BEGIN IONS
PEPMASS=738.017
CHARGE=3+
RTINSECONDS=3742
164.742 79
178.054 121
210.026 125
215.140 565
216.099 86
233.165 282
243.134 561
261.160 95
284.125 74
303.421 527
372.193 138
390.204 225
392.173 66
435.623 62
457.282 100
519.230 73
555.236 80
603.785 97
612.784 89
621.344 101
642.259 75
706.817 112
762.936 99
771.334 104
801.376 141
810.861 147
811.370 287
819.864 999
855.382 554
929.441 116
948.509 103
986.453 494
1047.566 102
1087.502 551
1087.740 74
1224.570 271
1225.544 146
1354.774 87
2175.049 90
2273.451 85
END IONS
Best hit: ELFIAPEGMHTGQFVYC(+57.02)GR, probability 99%
Formula: C99H146N26O28S2
Share of listed intensity explained: 70%
Bond coverage: 13 of 18
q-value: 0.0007
Protein match: Large ribosomal subunit protein uL2 (Dvir\GJ12374, B4LDV0)
Residues whose order the peaks leave open: E1-L2, G8-M9, F14-V15, C17-R19
Peaks accounted for:
| m/z | ion |
|---|---|
| 215.14 | a2 |
| 233.17 | int LF-28 |
| 243.13 | b2 |
| 261.16 | int LF |
| 284.13 | int PEG |
| 372.19 | b3-18 |
| 390.20 | b3 |
| 392.17 | y3 |
| 555.24 | y4 |
| 603.79 | y10-18^2+ |
| 612.78 | y10^2+ |
| 706.82 | y12^2+ |
| 771.33 | y13^2+ |
| 801.38 | y6 |
| 810.86 | y14-18^2+ |
| 819.86 | y14^2+ |
| 855.38 | y15^2+ |
| 929.44 | y7 |
| 986.45 | y8 |
| 1087.50 | y9 |
| 1224.57 | y10 |

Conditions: Species of origin: Drosophila virilis. The proteins underwent trypsin digestion. The fragmentation method was HCD, and the measurements were made on Q Exactive HF.